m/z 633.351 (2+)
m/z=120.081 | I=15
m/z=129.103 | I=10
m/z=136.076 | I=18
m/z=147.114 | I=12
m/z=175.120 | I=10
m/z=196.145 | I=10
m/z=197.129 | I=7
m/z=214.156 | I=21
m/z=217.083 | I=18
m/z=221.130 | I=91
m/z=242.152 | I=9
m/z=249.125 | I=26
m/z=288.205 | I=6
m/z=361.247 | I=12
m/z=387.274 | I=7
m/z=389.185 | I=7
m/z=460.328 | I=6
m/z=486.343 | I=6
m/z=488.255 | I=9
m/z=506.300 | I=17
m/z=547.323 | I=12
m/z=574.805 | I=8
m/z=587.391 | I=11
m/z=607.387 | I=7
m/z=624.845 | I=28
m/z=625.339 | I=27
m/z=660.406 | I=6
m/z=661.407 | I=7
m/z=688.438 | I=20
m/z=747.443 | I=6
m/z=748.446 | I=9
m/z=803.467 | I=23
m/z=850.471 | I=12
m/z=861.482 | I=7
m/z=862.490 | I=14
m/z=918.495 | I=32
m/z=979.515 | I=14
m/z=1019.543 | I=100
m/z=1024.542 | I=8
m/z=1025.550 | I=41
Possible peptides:
1. QIYNSLTLTGR, confident
Chemical formula: C55H92N16O18
Calculated monoisotopic mass: 1264.6776 Da
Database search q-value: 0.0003
Precursor neutral mass: 1264.687 Da
Peak annotations:
- 136.076: Imm-Y
- 175.120: y1
- 214.156: a2
- 242.152: b2
- 547.323: y5
- 624.845: precursor-NH3 2+
- 660.406: y6
- 747.443: y7
- 861.482: y8
- 1024.542: y9
Probable co-eluting peptide: TFTDDTTVVLR, 2+, precursor 634.33. Ions: b2 249.125, y2 288.205, y3 387.274, y4 486.343, y5 587.391, y6 688.438, y7 803.467, y8 918.495, y9 1019.543

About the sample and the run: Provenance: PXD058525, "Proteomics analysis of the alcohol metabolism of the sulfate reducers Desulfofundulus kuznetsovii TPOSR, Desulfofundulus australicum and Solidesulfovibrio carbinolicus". Sample details: material: cells; genotype: wild type; treatment: electron donor: methanol; dose: 20 mM; medium: sulfate basal medium with cobalt and vitamin B12; time: mid-exponential phase. The enzyme used for digestion was trypsin. Which instrument and fragmentation? Orbitrap Exploris 480 and HCD.